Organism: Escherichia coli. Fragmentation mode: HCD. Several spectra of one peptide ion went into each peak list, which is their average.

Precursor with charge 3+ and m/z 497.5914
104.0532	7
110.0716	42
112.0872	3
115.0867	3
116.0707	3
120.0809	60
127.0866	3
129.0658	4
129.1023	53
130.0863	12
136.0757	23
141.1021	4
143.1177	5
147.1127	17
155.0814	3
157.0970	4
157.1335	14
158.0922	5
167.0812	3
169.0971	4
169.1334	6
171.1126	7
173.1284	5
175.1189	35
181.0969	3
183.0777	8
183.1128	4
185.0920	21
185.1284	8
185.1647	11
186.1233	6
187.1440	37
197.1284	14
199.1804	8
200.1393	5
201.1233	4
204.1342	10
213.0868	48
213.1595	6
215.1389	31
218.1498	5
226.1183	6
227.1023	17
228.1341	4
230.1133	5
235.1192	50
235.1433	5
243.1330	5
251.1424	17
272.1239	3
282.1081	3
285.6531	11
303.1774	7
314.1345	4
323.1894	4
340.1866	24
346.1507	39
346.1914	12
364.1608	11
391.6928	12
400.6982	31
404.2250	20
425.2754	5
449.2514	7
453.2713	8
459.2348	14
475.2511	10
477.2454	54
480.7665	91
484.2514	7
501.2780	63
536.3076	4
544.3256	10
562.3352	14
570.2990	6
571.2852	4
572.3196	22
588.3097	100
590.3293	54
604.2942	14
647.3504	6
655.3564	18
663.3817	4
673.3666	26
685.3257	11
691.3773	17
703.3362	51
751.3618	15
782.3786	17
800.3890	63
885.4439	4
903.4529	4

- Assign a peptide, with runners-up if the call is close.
  HPELITPDSPTQR
Certainty: firm

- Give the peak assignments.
  110.0716 [imm H], 112.0872 [imm R-NH3], 157.0970 [int. SP-CO], 158.0922 [y_1-NH3], 167.0812 [int. SP-H2O], 175.1189 [y_1], 185.0920 [int. SP], 187.1440 [int. IT-CO], 197.1284 [int. IT-H2O], 213.0868 [int. PD], 215.1389 [int. IT], 227.1023 [int. PE], 230.1133 [int. TQ], 235.1192 [b_2], 243.1330 [int. EL], 251.1424 [y_4^2+], 285.6531 [y_5-H2O^2+], 303.1774 [y_2], 314.1345 [int. TPD], 340.1866 [int. PEL], 346.1507 [b_3-H2O], 346.1914 [b_6^2+], 364.1608 [b_3], 391.6928 [y_7-H2O^2+], 400.6982 [y_7^2+], 404.2250 [y_3], 425.2754 [int. LITP], 449.2514 [a_4], 453.2713 [int. PELI], 459.2348 [b_4-H2O], 477.2454 [b_4], 484.2514 [y_4-NH3], 501.2780 [y_4], 562.3352 [a_5], 570.2990 [y_5-H2O], 571.2852 [y_5-NH3], 572.3196 [b_5-H2O], 588.3097 [y_5], 590.3293 [b_5], 663.3817 [a_6], 673.3666 [b_6-H2O], 685.3257 [y_6-H2O], 691.3773 [b_6], 703.3362 [y_6], 782.3786 [y_7-H2O], 800.3890 [y_7], 885.4439 [b_8-H2O], 903.4529 [b_8]

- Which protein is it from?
  DNA ligase (ligA, P15042), residues 49 to 61.

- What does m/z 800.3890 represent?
  For m/z 800.3890, the assignment is y_7: the last 7 residues (PDSPTQR), charge 1+.